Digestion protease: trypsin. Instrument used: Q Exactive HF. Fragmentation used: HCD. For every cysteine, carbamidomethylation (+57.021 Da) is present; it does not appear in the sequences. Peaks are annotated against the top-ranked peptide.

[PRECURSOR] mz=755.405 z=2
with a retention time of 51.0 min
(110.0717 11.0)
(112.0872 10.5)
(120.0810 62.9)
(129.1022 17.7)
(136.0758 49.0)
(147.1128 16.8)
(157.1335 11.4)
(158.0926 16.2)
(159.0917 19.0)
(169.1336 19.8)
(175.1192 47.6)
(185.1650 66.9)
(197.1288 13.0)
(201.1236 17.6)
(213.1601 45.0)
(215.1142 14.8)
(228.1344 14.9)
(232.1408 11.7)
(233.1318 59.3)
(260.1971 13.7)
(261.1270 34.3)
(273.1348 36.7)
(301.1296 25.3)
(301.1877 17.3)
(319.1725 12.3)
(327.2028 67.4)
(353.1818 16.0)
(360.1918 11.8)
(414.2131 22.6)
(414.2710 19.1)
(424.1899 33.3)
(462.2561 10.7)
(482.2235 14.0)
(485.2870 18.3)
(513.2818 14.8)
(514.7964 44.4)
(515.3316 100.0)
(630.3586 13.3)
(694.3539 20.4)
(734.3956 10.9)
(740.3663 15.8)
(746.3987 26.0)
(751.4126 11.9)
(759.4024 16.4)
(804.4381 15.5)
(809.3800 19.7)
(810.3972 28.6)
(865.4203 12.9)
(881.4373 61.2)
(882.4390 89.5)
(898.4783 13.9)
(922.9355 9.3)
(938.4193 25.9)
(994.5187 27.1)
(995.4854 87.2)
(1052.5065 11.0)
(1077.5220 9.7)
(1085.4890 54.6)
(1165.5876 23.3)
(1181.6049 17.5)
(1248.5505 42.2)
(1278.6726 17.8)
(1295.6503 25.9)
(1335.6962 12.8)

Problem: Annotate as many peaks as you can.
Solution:
y1+ +R 175.1192
y2+ +G 232.1408
y5+ +GLL 515.3316
y6+ +D 630.3586
y7+ +E 759.4024
y9++ +LR 514.7964
b3+ +(pyro)-QLQ 353.1818
b4+ +E 482.2235
b6+ +LR 751.4126
b8+ +ED 995.4854
b9+ +G 1052.5065
b10+ +L 1165.5876
b11+ +L 1278.6726
b12+ +G 1335.6962
y1-NH3+ 158.0926
y2-NH3+ 215.1142
y8-NH3+ 898.4783
a2+ 197.1288
p-H2O++ 746.3987
imm R-NH3 112.0872

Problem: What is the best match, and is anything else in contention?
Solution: {"(pyro)-QLQELREDGLLGR": "99%"}

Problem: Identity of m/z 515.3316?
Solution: Peak at m/z 515.3316, assigned y5+: the last 5 residues (GLLGR), charge 1+.